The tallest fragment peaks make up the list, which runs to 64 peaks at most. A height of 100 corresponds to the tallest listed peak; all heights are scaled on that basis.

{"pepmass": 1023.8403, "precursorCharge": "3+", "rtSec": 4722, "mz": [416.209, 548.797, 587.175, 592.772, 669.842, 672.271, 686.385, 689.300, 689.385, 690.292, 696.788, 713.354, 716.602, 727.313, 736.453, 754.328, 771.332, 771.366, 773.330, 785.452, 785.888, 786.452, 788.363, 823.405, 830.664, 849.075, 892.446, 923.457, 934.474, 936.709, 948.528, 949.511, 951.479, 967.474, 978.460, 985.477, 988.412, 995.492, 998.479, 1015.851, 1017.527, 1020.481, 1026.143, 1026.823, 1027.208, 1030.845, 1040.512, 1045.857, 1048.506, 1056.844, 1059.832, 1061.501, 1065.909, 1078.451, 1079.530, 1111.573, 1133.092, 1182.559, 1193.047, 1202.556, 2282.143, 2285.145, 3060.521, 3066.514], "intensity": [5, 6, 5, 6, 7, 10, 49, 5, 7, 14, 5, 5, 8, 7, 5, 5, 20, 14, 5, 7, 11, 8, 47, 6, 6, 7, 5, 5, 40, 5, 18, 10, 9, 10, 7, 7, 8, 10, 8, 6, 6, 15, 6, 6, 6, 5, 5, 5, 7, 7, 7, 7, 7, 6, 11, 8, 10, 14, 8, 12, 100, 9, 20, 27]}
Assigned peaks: y7 (686.385); y8 +V (785.452); y9 +Y (948.528); y15++ (785.888); y18++ +PVT (934.474); y22 (2282.143); b6 (689.300); b7 +V (788.363); b11 (1202.556); b6-NH3 (672.271); b7-NH3 (771.332)
First choice: NTNDMLVPMSVPVTSGYSDIYVPSINAGK (fairly confident)
Chemical formula: C134H213N33O45S2 | Precursor error: +5.1 ppm | Share of listed intensity explained: 43% | Bond coverage: 7 of 28 | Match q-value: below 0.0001 | Measured neutral mass: 3068.499 Da

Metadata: Species of origin: Flavobacterium johnsoniae. The sample: medium: CYE medium. The proteins had been digested by trypsin. Measured on timsTOF Pro.